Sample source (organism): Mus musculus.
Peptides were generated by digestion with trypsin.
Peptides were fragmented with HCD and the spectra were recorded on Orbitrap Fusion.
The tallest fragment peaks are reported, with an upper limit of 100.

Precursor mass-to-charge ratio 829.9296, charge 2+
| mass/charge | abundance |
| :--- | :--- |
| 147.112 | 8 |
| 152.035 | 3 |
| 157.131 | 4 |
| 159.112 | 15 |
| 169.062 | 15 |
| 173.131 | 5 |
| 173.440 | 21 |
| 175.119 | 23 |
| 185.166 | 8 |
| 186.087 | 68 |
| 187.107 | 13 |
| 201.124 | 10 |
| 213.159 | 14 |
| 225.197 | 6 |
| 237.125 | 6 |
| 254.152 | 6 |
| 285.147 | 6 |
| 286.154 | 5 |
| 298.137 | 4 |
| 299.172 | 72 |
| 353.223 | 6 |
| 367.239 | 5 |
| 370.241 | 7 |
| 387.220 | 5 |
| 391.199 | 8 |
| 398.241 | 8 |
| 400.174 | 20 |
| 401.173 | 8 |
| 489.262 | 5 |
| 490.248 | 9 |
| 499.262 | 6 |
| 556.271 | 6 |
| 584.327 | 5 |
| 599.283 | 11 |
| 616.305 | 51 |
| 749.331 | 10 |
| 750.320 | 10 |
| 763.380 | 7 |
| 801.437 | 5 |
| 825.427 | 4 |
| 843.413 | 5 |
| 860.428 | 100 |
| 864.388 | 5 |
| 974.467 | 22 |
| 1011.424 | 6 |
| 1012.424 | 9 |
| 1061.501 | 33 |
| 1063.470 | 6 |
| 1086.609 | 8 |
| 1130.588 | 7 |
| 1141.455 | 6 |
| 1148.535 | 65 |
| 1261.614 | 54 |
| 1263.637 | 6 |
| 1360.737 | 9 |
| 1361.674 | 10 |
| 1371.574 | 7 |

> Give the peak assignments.
b2-NH3 at 169.062, y1 at 175.119, int. LV-CO at 185.166, b2 at 186.087, int. LS at 201.124, int. LV at 213.159, y2-H2O at 286.154, b3 at 299.172, y3 at 391.199, b4 at 398.241, y6-NH3 at 599.283, y6 at 616.305, y7 at 763.380, y8-NH3 at 843.413, y8 at 860.428, y9 at 974.467, y10 at 1061.501, y11 at 1148.535, y12 at 1261.614

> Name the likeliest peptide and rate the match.
GQLVLSSNPFPGASER (confidence 99%)

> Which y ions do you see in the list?
y1, y3, y6, y7, y8, y9, y10, y11 and y12.